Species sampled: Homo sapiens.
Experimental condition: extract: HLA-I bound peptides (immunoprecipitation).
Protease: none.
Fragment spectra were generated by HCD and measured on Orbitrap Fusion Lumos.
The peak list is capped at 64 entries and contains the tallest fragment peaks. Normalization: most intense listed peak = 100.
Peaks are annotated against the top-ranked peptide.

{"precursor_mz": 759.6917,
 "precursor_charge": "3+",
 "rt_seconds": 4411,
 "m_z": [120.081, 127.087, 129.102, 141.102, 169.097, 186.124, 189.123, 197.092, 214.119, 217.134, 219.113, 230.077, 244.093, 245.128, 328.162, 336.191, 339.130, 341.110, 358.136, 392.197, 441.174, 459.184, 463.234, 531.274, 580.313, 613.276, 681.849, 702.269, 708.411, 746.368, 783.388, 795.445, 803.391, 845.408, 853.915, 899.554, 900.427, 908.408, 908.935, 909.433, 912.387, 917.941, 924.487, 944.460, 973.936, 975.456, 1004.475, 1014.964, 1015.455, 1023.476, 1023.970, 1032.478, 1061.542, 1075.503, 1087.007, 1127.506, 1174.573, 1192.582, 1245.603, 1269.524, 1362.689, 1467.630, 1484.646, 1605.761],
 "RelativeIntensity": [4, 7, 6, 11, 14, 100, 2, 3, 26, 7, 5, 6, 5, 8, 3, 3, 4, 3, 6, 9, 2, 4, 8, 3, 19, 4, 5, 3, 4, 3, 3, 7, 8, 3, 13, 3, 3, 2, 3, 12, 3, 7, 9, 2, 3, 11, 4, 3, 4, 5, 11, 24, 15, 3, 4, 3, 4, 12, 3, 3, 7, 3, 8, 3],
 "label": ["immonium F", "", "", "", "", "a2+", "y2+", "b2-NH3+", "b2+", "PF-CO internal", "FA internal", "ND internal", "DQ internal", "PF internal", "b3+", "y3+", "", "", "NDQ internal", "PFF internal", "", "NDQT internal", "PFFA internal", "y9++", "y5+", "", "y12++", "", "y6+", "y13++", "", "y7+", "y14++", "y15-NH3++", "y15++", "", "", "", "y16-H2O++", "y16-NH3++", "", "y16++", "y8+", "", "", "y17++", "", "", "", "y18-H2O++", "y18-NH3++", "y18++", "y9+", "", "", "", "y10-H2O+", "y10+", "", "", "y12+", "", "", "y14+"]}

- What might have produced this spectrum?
  NVNDQTNEGIMHESKPFFAV
Probability: 99%

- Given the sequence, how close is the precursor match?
  Error 0.0 ppm vs. calculated m/z 759.6917.

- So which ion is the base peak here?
  m/z: 186.124 | Ion: a2+ | Description: the first 2 residues (NV), charge 1+, minus CO

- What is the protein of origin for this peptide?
  Carbamoyl-phosphate synthase [ammonia], mitochondrial (CPS1, P31327), residues 355 to 374.

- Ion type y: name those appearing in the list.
  y2, y3, y5, y6, y7, y8, y9, y10, y12, y13, y14, y15, y16, y17 and y18.